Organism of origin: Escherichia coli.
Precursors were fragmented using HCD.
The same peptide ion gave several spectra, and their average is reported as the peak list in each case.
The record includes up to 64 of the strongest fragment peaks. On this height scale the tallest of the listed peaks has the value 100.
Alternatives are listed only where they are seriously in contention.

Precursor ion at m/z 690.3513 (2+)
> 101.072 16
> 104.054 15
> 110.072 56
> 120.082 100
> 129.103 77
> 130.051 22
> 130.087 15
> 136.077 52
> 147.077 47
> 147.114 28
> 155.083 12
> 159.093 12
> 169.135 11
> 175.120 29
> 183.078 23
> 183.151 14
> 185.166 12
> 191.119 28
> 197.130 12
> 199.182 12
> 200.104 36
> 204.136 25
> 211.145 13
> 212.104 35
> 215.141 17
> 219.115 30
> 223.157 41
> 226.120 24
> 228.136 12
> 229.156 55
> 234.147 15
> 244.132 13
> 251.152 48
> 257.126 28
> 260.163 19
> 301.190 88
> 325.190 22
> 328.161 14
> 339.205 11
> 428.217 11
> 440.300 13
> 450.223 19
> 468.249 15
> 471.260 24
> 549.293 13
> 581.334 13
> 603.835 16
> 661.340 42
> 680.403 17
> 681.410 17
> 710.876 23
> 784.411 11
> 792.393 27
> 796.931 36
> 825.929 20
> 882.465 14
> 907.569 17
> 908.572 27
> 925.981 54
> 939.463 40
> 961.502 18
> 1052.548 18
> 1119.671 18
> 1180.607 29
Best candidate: AQGAIFGWVTDSK
Probability correct: 99%
Explained intensity: 30%; Bonds covered: 9 of 12; Order not shown by the fragments: A1-Q2, G7-W8, T10-D11
Assignments:
ion	m/z
immonium Q	101.072
immonium F	120.082
y1-H2O	129.103
y1-NH3	130.087
y1	147.114
immonium W	159.093
b2-NH3	183.078
b2	200.104
y2	234.147
b3	257.126
b4	328.161
y4	450.223
y5	549.293
y7	792.393
y8	939.463
y9	1052.548
y11	1180.607